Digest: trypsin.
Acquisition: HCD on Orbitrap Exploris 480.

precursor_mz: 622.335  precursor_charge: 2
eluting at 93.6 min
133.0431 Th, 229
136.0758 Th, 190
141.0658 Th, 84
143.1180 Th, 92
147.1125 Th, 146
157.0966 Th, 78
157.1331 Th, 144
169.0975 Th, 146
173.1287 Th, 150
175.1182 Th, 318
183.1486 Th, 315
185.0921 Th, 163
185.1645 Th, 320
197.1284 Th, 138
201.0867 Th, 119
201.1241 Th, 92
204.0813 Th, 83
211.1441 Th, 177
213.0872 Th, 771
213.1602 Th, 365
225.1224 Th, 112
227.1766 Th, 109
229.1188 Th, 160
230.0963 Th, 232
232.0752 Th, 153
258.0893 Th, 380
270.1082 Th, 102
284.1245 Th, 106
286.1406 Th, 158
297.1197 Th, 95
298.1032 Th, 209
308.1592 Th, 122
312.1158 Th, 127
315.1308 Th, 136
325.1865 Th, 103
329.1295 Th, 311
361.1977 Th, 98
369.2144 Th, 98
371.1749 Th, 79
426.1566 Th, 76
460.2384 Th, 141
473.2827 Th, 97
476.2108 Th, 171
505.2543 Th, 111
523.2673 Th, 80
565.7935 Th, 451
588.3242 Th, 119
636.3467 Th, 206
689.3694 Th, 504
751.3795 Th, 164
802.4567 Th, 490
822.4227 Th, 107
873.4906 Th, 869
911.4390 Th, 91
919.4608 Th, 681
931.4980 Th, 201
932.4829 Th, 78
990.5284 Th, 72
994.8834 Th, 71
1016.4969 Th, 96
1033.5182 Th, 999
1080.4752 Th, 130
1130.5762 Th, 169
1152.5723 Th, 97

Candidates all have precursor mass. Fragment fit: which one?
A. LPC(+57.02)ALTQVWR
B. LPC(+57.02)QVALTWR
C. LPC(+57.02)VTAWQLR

(A)

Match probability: 99%
Labelled peaks: 133.0431 Imm-C(cam), 175.1182 y1, 183.1486 a2, 211.1441 b2, 329.1295 internal PC(+57.02)A, 361.1977 y2, 371.1749 b3, 565.7935 y9++, 588.3242 y4, 689.3694 y5, 802.4567 y6, 873.4906 y7, 1016.4969 y8-NH3, 1033.5182 y8, 1130.5762 y9